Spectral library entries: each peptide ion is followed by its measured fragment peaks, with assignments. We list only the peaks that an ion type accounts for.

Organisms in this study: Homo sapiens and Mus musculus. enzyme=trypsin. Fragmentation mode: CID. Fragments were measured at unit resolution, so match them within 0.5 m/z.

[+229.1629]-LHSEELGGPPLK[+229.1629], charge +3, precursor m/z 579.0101
342.46	100	y4++
376.04	11	y1
413.25	13	b5++
455.77	8	y7++
469.78	19	b6++
480.24	2	b2
498.57	23	b7++
526.90	52	b8++
567.39	9	b3
572.90	11	prec-H2O+++
586.24	19	y3
587.42	7	y3 iso1
683.33	17	y4
684.24	7	y4 iso1
740.32	7	y5
741.22	3	y5 iso1
797.48	14	y6
825.49	2	b5
938.34	3	b6
995.42	4	b7
1052.41	20	b8
1053.41	16	b8 iso1
Estimated confidence: confident